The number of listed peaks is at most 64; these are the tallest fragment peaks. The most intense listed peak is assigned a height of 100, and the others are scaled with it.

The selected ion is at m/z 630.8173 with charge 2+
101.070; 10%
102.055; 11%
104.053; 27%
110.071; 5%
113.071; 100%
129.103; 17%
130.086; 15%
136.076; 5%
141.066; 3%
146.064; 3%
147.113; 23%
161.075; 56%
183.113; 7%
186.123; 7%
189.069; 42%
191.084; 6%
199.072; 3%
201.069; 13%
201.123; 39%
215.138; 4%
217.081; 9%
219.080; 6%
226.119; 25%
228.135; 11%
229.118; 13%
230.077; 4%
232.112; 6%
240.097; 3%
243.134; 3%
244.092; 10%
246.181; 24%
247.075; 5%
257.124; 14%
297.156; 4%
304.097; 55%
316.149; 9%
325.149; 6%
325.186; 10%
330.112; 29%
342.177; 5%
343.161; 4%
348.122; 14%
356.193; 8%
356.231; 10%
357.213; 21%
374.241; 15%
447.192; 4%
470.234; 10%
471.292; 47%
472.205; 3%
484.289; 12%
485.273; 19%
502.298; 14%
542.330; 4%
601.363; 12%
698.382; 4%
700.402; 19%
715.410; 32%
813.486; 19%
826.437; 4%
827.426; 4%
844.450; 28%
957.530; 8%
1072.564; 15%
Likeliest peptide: GMDLENVQQVK, high, 99%
PTMs: none; Elemental formula: C52H89N15O19S; Theoretical neutral mass: 1259.6180 Da; Error: +1.6 ppm; Order taken from the database: G1-M2
Fragment annotation:
161.075 → a2
304.097 → b3
189.069 → b2
201.123 → int DL-CO
715.410 → y6
844.450 → y7
104.053 → imm(M)
246.181 → y2
147.113 → y1
357.213 → y3-NH3
485.273 → y4-NH3
129.103 → y1-H2O
130.086 → y1-NH3
374.241 → y3
1072.564 → y9
257.124 → int QQ
502.298 → y4
229.118 → int DL
484.289 → y4-H2O
601.363 → y5
228.135 → int VQ
102.055 → imm(E)
244.092 → int EN
356.231 → y3-H2O
101.070 → imm(Q)
470.234 → int NVQQ
957.530 → y8
356.193 → int VQQ
325.149 → int ENV-H2O
219.080 → int MD-CO
247.075 → int MD
342.177 → int NVQ
698.382 → y6-NH3
827.426 → y7-NH3
826.437 → y7-H2O
343.161 → int ENV
215.138 → int LE-CO
472.205 → int DLEN
243.134 → int LE

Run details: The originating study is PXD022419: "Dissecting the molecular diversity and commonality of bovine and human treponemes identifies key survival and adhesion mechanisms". Sample conditions: organism: Treponema pedis; material: cell pellet. Digested with trypsin. Measured on Q Exactive.